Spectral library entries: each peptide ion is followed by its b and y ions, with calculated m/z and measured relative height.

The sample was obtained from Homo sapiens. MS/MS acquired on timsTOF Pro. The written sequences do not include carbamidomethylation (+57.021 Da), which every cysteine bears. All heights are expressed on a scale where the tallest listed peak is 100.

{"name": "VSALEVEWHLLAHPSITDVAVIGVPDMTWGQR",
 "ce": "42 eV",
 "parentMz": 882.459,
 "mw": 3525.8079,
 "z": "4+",
 "mz": [360.199,371.229,495.727,500.271,546.278,630.314,647.326,728.383,743.396,778.366,835.438,893.393,990.446,1000.018,1021.522,1049.552,1085.071,1089.515,1134.605,1146.536,1164.605,1191.147,1219.658,1259.620,1348.726],
 "intensity": [61,30,58,4,36,40,35,20,34,60,30,30,100,43,23,27,63,34,50,29,48,38,34,21,31],
 "assignment": ["y(3)","b(4)","y(8)^2","b(5)","y(4)","y(11)^2","y(5)","b(7)","b(13)^2","y(6)","b(15)^2","y(7)","y(8)","b(18)^2","y(19)^2","b(19)^2","b(20)^2","y(9)","b(21)^2","y(10)","b(10)","b(22)^2","b(23)^2","y(11)","b(12)"]}

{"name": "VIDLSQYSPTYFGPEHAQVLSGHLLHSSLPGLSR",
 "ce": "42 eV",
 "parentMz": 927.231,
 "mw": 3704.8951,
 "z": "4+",
 "mz": [213.160,262.151,328.187,375.235,441.271,528.303,529.309,590.346,656.361,687.386,729.425,816.457,819.425,906.457,917.936,936.526,953.516,1005.056,1066.600,1104.557,1118.103,1123.560,1146.614,1220.148,1444.246],
 "intensity": [100,60,69,34,63,54,58,38,51,34,66,47,31,89,6,66,44,43,23,29,60,24,53,73,17],
 "assignment": ["b(2)","y(2)","b(3)","y(3)","b(4)","b(5)","y(5)","y(11)^2","b(6)","y(13)^2","y(7)","y(8)","b(7)","b(8)","b(16)^2","y(18)^2","y(9)","y(19)^2","y(10)","b(10)","y(21)^2","b(20)^2","y(22)^2","y(23)^2","y(27)^2"]}

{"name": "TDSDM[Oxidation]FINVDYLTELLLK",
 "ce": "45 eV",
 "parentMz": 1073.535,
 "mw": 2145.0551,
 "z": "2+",
 "mz": [217.082,373.281,419.141,486.365,566.176,615.408,713.245,716.455,826.329,940.372,992.603,1039.440,1107.630,1206.698,1320.741,1433.825],
 "intensity": [70,53,72,8,38,67,100,73,44,64,58,54,45,52,9,27],
 "assignment": ["b(2)","y(3)","b(4)","y(4)","b(5)","y(5)","b(6)","y(6)","b(7)","b(8)","y(8)","b(9)","y(9)","y(10)","y(11)","y(12)"]}

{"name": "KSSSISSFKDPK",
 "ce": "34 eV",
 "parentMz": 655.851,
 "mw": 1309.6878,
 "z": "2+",
 "mz": [303.166,503.282,590.314,677.346,824.415,921.504,952.510,1067.537,1095.568,1182.600],
 "intensity": [81,55,68,66,92,67,65,100,45,60],
 "assignment": ["b(3)","b(5)","b(6)","b(7)","b(8)","y(8)","b(9)","b(10)","y(10)","y(11)"]}

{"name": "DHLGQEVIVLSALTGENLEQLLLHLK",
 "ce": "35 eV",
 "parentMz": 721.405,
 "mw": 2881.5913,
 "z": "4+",
 "mz": [260.197,366.177,397.256,446.730,510.340,551.257,553.850,623.424,680.300,688.383,703.904,736.508,779.368,810.970,846.488,864.567,890.004,892.452,991.521,993.609,1104.605,1106.693,1220.736],
 "intensity": [34,100,54,69,37,28,77,19,42,38,58,36,44,56,43,42,74,65,41,22,24,23,25],
 "assignment": ["y(2)","b(3)","y(3)","b(8)^2","y(4)","b(5)","y(9)^2","y(5)","b(6)","b(13)^2","y(12)^2","y(6)","b(7)","y(14)^2","y(15)^2","y(7)","y(16)^2","b(8)","b(9)","y(8)","b(10)","y(9)","y(10)"]}

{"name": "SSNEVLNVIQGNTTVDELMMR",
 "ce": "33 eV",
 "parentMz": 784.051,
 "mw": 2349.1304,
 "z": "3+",
 "mz": [418.157,517.225,605.284,630.309,679.327,697.824,744.352,754.366,794.354,843.421,893.422,956.505,994.470,1084.563,1095.517,1255.628,1266.582,1356.675,1394.640],
 "intensity": [54,55,100,7,78,99,31,80,89,77,47,38,59,67,67,38,43,41,57],
 "assignment": ["b(4)","b(5)","y(10)^2","b(6)","y(5)","y(12)^2","b(7)","y(13)^2","y(6)","b(8)","y(7)","b(9)","y(8)","b(10)","y(9)","b(12)","y(11)","b(13)","y(12)"]}